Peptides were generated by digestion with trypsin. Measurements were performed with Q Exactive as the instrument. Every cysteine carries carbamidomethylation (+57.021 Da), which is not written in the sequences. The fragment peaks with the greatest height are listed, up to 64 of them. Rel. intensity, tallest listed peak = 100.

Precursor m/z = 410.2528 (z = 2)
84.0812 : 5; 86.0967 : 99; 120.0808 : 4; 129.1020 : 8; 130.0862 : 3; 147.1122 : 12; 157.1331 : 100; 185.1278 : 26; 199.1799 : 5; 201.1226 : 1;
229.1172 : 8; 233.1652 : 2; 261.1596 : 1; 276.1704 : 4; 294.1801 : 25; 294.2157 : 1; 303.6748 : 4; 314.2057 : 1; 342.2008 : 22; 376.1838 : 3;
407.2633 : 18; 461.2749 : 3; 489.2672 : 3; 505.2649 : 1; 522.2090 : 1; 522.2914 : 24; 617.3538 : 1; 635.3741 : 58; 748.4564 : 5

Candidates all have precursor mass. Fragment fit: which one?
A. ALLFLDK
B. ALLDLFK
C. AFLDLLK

The answer is ALLDLFK, option B. The matched b and y ions number 5 for A, 7 for B and 2 for C.

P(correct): 0.98
Fragment annotation:
  147.11 y1 +K
  294.18 y2 +F
  407.26 y3 +L
  522.29 y4 +D
  635.37 y5 +L
  748.46 y6 +L
  185.13 b2 +AL
  129.10 y1-H2O
  130.09 y1-NH3
  276.17 y2-H2O
  505.26 y4-NH3
  157.13 a2
  201.12 internal LD-CO
  229.12 internal LD
  233.17 internal LF-CO
  261.16 internal LF
  342.20 internal LLD
  376.18 internal DLF
  489.27 internal LDLF
  84.08 K-NH3 immonium
  86.10 L/I immonium
  120.08 F immonium